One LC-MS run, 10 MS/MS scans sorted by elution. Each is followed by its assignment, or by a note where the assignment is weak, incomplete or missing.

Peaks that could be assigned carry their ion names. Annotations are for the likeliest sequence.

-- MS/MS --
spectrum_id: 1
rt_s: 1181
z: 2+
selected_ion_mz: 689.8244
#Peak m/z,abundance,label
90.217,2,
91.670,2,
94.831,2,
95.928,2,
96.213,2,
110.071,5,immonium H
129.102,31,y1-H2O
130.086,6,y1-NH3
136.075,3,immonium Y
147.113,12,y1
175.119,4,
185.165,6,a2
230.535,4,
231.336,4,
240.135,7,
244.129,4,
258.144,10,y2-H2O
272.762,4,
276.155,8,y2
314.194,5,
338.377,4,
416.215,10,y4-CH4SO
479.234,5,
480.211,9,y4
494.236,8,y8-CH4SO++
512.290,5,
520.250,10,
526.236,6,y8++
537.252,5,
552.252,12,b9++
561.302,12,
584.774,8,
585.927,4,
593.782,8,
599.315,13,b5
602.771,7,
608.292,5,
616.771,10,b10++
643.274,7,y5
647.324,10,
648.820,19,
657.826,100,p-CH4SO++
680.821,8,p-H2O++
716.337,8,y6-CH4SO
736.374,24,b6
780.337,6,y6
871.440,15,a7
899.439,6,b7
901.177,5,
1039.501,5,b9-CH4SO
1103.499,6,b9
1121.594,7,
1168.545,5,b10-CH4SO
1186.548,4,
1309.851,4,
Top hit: VLDRDHYGM[+15.9949]EK (near certain, 99%)
Modifications: oxidation on M9; Precursor mass error: -0.3 ppm; Residues the ladder does not order: V1-D3, R4-D5, G8-M9

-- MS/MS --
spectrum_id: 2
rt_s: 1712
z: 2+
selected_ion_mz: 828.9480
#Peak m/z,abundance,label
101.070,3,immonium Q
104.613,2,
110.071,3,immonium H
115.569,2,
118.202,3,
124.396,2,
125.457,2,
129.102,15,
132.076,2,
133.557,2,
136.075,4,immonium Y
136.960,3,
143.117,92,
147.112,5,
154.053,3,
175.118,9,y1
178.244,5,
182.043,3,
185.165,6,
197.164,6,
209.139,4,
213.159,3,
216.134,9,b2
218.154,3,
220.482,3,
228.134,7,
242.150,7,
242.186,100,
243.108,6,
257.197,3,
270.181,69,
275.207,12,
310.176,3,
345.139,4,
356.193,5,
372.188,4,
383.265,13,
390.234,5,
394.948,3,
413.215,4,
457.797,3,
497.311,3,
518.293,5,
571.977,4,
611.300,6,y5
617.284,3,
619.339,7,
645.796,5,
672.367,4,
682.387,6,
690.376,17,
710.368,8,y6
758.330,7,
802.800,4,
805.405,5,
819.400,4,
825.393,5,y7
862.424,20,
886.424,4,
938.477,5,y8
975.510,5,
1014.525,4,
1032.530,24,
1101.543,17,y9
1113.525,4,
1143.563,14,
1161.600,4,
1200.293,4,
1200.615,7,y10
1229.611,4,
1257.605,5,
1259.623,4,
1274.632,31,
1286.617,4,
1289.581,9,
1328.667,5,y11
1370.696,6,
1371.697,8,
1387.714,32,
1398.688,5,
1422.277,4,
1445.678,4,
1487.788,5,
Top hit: SKLQVYLDVNGQHR (very likely, 85%)
Modifications: none; Precursor mass error: +4.3 ppm; Residues the ladder does not order: S1-K2, N10-H13

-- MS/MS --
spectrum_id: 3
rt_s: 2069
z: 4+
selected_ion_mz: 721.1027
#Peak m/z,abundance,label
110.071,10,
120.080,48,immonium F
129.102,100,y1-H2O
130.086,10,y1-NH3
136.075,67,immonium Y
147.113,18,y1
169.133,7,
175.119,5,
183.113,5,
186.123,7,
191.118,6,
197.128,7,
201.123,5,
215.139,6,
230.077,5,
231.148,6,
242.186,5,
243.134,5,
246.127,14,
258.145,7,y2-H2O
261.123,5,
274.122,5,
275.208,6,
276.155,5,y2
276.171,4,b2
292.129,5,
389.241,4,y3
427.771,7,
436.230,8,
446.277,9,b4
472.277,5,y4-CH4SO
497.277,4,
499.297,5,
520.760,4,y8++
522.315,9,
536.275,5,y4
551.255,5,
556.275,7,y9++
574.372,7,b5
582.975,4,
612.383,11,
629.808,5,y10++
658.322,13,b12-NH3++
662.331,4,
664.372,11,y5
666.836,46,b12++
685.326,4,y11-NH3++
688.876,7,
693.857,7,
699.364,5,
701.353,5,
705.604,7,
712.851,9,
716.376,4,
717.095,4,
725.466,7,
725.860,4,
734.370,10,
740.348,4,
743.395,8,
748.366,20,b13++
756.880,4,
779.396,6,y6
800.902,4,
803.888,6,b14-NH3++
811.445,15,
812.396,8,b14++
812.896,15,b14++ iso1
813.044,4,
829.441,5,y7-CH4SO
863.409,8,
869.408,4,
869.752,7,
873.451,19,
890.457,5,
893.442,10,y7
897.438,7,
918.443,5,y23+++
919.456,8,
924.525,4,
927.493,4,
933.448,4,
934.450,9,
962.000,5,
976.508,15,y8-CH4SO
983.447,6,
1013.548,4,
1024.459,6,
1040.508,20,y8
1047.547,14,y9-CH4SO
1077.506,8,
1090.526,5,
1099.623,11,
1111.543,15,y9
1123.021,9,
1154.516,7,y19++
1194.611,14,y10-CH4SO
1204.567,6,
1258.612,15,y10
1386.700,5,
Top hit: KFGIKPVM[+15.9949]GEDNYQFAFNDKM[+15.9949]IEK (near certain, 99%)
Modifications: oxidation on M8 and oxidation on M21; Precursor mass error: -0.3 ppm; Residues the ladder does not order: G3-I4, P6-N12

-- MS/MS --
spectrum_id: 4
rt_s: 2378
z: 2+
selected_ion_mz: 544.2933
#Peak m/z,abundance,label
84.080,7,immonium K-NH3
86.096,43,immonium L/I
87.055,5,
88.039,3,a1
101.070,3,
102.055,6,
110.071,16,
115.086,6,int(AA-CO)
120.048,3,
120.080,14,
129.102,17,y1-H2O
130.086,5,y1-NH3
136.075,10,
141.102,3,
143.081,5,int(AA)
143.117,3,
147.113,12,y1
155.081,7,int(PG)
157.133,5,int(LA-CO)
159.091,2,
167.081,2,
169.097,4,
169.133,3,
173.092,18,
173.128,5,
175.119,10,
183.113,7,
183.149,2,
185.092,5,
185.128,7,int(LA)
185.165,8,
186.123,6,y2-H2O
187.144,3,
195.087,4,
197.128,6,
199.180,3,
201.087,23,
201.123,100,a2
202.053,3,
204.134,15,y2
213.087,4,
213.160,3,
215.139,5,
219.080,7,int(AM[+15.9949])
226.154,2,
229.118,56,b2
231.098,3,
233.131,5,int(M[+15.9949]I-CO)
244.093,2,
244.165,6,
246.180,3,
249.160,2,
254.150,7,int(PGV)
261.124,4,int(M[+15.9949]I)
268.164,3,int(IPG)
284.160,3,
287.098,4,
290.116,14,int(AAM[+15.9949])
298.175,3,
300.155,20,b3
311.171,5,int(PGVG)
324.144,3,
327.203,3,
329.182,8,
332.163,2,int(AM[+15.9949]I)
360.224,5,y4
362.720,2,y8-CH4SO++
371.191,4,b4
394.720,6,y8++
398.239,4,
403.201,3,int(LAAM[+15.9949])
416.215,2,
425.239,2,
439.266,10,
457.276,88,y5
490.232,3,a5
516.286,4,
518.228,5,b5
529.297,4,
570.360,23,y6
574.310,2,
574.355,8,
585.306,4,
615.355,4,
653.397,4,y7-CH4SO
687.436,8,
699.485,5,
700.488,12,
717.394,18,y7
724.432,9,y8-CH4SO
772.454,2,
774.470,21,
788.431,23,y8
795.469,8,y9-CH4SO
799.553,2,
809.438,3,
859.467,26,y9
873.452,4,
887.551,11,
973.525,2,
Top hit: DLAAM[+15.9949]IPGVGK (near certain, 99%)
Modifications: oxidation on M5; Precursor mass error: -2.1 ppm; Residues the ladder does not order: D1-L2, G8-V9
Probable second peptide in the scan: AELSLSQIVK (2+, m/z 544.32): b2 201.087, y2 246.180, y5 574.355, y6 687.436, y7 774.470, y8 887.551

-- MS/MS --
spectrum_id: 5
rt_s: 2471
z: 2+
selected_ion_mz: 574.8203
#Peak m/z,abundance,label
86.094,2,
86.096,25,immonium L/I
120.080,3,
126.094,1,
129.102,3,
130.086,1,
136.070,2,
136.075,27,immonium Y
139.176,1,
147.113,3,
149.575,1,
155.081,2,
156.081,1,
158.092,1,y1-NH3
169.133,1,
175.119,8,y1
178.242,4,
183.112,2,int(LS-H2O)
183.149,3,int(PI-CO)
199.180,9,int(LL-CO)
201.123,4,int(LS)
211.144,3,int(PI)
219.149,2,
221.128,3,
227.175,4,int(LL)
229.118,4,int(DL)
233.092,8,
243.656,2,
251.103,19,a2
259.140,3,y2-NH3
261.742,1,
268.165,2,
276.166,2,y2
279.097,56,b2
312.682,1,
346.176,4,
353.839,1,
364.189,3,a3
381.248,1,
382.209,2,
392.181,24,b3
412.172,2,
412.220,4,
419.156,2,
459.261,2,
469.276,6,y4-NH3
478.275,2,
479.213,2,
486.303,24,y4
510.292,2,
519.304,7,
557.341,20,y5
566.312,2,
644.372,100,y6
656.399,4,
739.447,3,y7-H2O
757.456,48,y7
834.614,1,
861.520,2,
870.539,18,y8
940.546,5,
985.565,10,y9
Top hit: YDLLSAPITR (near certain, 99%)
Modifications: none; Precursor mass error: +2.0 ppm; Residues the ladder does not order: P7-I8

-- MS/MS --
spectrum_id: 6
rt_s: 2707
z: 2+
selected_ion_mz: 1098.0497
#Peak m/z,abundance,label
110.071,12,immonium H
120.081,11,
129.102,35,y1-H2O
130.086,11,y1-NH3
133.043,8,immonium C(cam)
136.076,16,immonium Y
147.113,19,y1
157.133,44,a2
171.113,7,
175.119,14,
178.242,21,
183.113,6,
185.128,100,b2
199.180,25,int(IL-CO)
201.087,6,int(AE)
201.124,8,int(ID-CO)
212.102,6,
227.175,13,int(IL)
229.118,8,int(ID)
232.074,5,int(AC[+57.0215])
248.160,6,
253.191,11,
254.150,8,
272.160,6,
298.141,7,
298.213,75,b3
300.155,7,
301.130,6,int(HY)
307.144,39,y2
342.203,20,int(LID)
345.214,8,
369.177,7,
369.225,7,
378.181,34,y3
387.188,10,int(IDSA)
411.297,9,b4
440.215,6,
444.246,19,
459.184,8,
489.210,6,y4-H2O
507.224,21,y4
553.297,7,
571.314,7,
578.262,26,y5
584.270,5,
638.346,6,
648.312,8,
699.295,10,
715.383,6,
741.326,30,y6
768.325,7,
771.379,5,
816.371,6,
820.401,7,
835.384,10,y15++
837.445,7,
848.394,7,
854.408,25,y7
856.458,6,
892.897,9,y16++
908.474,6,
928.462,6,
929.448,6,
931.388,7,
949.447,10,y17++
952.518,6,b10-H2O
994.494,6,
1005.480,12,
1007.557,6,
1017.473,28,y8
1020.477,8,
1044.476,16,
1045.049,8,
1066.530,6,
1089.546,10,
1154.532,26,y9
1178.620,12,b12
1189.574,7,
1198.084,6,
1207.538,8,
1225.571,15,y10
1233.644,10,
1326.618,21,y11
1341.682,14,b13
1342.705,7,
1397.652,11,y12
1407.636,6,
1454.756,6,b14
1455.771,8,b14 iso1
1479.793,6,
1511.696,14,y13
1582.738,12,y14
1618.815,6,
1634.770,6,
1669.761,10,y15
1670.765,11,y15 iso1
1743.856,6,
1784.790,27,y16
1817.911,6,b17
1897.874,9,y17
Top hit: AILIDSANATAHYLYAEAC[+57.0215]K (very likely, 90%)
Modifications: carbamidomethylation on C19; Precursor mass error: +5.5 ppm; Residues the ladder does not order: A1-I2

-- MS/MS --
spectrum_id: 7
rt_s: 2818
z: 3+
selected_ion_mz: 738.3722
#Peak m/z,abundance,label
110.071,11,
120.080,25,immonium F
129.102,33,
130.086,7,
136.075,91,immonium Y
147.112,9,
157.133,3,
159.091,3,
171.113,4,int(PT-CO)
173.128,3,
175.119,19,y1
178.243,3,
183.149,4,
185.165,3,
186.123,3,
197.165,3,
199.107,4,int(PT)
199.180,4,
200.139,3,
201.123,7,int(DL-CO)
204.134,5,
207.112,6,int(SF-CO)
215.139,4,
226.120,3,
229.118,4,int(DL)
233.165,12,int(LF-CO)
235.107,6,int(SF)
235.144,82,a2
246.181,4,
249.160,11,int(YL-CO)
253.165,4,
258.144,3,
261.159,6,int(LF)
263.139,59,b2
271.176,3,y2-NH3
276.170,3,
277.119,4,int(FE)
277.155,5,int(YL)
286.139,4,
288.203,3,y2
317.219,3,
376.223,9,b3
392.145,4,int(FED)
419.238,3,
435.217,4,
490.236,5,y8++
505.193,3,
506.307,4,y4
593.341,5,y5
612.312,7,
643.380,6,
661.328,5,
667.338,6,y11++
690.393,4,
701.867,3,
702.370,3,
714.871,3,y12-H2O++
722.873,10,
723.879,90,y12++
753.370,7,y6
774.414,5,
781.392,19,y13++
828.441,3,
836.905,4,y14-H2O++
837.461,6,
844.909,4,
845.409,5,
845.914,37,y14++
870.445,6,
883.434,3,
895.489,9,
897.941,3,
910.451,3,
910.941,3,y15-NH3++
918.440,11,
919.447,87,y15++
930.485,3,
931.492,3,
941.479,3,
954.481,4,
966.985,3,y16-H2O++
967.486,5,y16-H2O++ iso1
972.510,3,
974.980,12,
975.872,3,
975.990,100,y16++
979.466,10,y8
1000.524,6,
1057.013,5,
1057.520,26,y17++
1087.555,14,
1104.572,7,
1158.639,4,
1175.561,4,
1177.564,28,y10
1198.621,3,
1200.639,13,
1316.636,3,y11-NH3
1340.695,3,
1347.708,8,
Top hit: VYLFEDLRPTPEC[+57.0215]SFAIR (near certain, 99%)
Modifications: carbamidomethylation on C13; Precursor mass error: -1.8 ppm; Residues the ladder does not order: P9-T10, P11-E12, F15-A16

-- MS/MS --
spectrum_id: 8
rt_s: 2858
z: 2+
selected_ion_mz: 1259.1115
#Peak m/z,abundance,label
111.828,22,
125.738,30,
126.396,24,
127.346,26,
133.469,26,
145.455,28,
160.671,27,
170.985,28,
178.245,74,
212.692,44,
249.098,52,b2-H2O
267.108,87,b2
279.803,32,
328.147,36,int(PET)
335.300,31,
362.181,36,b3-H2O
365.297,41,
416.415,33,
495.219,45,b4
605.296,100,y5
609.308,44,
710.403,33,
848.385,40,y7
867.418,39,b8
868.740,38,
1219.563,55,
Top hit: EHIDLTGTYAVVGEIAENPETMK (toss-up, 60%)

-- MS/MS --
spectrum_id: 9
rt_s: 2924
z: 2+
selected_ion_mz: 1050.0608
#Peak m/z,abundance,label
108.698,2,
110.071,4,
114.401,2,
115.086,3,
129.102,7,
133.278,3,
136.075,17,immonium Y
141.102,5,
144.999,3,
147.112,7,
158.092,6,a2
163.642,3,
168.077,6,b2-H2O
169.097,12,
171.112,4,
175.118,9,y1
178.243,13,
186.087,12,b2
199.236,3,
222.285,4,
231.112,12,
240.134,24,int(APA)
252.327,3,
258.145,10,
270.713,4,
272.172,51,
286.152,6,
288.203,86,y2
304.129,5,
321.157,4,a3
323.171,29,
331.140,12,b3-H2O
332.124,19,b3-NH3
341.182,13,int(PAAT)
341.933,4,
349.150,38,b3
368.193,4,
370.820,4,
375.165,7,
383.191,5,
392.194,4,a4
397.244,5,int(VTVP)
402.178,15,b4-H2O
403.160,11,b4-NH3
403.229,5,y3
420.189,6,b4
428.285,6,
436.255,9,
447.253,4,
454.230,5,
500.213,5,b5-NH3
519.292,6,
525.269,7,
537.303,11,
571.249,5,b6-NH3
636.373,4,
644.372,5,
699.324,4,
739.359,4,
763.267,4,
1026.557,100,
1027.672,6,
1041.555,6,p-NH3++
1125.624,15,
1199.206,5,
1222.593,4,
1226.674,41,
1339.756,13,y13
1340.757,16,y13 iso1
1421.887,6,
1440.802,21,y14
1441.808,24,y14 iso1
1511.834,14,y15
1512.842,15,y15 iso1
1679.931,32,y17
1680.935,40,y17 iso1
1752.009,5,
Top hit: QGYAPAATVTVPAEAVAVDLR (very likely, 90%)
Modifications: none; Precursor mass error: +0.6 ppm; Residues the ladder does not order: Q1-G2, P5-A6, V9-V18

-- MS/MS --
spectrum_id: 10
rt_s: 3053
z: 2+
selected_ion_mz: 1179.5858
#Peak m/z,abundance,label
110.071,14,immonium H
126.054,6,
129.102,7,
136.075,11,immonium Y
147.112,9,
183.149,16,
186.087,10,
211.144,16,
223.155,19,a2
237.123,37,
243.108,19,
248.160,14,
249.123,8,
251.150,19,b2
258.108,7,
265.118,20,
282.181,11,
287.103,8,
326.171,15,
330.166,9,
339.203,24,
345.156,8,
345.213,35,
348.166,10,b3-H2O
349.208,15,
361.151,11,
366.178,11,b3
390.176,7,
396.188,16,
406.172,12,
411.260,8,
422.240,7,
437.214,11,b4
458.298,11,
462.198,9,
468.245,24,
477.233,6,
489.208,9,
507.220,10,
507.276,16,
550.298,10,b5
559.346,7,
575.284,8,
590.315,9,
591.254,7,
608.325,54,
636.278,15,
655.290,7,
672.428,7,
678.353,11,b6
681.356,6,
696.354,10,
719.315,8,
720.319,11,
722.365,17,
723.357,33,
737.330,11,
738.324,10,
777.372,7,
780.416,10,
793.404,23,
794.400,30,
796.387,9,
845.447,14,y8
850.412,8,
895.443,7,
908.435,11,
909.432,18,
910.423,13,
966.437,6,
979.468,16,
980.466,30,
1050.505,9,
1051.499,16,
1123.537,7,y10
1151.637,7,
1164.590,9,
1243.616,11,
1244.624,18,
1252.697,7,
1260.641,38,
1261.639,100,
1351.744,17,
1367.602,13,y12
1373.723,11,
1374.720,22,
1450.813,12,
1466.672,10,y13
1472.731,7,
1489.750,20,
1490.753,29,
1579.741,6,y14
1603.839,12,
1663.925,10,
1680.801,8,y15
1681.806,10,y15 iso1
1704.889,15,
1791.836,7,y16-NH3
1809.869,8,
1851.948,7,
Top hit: HLDALQTLVDEYDLSGNGELR (very likely, 90%)
Modifications: none; Precursor mass error: +3.0 ppm; Residues the ladder does not order: H1-L2, D10-E11, Y12-D13, L14-R21
Probable second peptide in the scan: TYGGQFTIDLPLAADANTGTTTK (2+, m/z 1178.58): y1 147.112, y2 248.160, b2 265.118, y3 349.208, b5 507.220, y5 507.276, y6 608.325, y7 722.365, y8 793.404, y9 908.435, y10 979.468, y11 1050.505, y13 1260.641, y14 1373.723

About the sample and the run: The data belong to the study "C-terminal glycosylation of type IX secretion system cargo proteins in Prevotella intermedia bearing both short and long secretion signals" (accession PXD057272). This one is from Prevotella intermedia ATCC 25611 = DSM 20706. Sample details: strain: ATCC 25611; medium: brain-heart infusion and tryptic soy broth with hemin, vitamin K and cysteine; time: 24 h growth. Protease: trypsin. Acquisition was done on Orbitrap Fusion Lumos.